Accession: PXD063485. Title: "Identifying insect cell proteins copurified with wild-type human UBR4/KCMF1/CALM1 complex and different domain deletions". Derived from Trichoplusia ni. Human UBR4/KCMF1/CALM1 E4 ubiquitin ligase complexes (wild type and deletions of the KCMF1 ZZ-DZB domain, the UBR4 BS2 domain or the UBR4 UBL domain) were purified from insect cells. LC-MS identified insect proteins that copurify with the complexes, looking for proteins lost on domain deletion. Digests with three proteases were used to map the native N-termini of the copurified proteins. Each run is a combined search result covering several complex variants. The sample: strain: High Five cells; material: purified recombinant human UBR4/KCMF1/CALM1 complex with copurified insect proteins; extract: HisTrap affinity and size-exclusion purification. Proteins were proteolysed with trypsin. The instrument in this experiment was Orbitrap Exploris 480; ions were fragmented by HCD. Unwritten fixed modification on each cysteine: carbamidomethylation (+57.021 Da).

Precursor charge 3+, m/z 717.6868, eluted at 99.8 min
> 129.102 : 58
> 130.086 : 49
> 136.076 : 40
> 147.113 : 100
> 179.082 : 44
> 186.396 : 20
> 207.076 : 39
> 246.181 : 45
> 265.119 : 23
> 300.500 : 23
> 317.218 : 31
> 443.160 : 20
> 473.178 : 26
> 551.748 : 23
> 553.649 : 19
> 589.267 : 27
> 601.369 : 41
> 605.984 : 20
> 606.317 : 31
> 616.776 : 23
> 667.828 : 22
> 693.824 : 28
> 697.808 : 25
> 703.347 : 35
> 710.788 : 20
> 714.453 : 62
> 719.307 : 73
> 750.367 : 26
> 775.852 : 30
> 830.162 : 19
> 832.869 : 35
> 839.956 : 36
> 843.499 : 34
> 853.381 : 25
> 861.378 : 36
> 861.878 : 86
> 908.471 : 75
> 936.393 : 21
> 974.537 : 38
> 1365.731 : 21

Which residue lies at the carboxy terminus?
K = lysine.

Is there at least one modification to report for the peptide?
Yes, specifically carbamylation on the N-terminus.

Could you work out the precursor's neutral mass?
2150.039 Da, where the mass equals 3 times (m/z − 1.00728).

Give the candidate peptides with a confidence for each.
[+43.0058]-YEHLRQFCMELNGLAVK - high

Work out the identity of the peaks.
mz,ion
147.113,y1
246.181,y2
317.218,y3
601.369,y6
714.453,y7
843.499,y8
974.537,y9
839.956,y14(2+)
908.471,y15(2+)
605.984,y15(3+)
207.076,b1
473.178,b3
589.267,b8(2+)
719.307,b10(2+)
775.852,b11(2+)
832.869,b12(2+)
861.378,b13(2+)
129.102,y1-H2O
130.086,y1-NH3
710.788,b10-NH3(2+)
179.082,a1
136.076,imm. Y
606.317,y15(3+) isotope